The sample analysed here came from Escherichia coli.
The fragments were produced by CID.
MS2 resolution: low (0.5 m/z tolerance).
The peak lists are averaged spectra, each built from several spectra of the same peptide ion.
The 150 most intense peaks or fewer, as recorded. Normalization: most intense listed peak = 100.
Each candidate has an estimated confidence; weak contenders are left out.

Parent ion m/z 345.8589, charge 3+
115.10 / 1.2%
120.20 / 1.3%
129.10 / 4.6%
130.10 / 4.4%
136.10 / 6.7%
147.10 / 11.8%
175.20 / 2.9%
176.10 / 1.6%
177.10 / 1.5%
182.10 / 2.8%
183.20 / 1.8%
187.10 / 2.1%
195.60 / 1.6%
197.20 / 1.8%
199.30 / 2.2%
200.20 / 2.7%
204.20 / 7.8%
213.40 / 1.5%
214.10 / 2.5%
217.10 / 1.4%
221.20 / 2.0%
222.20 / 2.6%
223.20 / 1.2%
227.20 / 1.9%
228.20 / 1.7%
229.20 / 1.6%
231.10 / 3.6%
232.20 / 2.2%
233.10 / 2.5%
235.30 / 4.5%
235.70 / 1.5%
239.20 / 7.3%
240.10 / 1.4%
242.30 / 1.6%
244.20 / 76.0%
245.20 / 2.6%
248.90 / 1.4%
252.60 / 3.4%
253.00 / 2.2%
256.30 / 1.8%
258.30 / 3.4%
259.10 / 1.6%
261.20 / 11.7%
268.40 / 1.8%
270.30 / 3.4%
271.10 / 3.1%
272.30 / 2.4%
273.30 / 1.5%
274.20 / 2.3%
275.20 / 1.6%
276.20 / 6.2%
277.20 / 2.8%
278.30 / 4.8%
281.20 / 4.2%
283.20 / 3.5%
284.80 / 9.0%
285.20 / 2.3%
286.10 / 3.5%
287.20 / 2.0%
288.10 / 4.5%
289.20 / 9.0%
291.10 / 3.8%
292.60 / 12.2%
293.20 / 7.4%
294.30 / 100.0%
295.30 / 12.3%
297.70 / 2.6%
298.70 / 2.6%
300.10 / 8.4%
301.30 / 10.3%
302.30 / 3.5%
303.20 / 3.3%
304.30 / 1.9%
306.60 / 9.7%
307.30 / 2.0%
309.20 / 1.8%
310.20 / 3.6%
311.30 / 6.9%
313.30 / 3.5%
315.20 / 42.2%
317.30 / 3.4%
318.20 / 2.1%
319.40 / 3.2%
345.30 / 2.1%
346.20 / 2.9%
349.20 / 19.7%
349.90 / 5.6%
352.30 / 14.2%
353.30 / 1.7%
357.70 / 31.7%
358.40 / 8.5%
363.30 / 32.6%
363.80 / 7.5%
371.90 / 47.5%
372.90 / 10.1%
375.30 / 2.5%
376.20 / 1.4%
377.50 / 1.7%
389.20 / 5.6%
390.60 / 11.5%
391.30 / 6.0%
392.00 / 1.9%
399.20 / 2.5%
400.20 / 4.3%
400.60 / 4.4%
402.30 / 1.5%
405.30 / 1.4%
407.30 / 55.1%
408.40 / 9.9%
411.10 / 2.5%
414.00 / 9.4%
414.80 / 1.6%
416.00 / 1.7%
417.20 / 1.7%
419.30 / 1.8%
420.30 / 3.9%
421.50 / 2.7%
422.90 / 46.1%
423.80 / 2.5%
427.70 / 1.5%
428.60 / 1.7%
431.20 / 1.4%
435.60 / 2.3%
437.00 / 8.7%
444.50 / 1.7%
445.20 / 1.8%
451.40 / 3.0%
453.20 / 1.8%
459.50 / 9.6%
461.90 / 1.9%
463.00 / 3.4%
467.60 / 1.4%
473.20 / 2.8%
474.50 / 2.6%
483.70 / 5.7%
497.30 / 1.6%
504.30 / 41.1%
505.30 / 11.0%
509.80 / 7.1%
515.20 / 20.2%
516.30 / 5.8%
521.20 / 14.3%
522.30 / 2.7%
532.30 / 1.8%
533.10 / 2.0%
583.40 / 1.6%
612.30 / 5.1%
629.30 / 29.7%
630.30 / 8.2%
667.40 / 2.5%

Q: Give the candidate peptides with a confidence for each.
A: THLYNLFK (prob. 0.99)

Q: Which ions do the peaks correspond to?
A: 136.10 -> imm Y | 147.10 -> y1 | 239.20 -> b2 | 261.20 -> y4^2 | 294.30 -> y2 | 315.20 -> b5^2 | 352.30 -> b3 | 353.30 -> b3 iso1 | 371.90 -> b6^2 | 407.30 -> y3 | 408.40 -> y3 iso1 | 515.20 -> b4 | 516.30 -> b4 iso1 | 521.20 -> y4 | 522.30 -> y4 iso1 | 629.30 -> b5 | 630.30 -> b5 iso1